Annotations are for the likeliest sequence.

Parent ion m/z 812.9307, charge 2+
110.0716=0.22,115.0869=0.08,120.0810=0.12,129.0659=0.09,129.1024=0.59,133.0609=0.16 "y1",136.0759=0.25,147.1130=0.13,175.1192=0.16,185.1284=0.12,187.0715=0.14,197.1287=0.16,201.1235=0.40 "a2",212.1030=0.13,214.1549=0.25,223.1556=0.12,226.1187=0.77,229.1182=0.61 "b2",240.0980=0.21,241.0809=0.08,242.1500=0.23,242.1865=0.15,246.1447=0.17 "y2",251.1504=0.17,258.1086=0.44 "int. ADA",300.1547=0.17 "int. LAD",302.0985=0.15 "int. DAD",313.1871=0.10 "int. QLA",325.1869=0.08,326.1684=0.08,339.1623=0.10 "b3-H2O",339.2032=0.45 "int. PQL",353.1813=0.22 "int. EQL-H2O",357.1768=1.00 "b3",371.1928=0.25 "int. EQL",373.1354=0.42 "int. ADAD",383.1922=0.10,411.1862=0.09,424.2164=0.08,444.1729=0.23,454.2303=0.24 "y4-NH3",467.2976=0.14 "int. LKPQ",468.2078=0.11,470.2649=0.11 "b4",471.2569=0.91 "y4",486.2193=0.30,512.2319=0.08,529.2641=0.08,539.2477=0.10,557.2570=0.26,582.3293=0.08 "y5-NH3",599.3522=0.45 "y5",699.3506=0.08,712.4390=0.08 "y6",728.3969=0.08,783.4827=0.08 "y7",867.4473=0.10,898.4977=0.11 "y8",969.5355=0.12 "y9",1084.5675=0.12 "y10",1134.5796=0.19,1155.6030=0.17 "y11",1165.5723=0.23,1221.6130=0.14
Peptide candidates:
  VEQLADADALKPQLN, 0.99
Modifications: none
Chemical formula: C70H117N19O25
Calculated monoisotopic mass: 1623.8468 Da
Mass error: +0.0 ppm
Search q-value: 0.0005
Residues the ladder does not order: V1-E2, P12-Q13

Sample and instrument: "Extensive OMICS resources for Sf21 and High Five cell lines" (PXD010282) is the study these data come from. Species listed for the study: Spodoptera frugiperda and Trichoplusia ni. Recorded for this sample: strain: Sf21; material: cells; extract: tryptic peptides, high pH reversed-phase prefractionated; method: MaxQuant Andromeda peak list, HCD FTMS. Digestion protease: trypsin. Note that fragments of known charge are reported as if singly charged.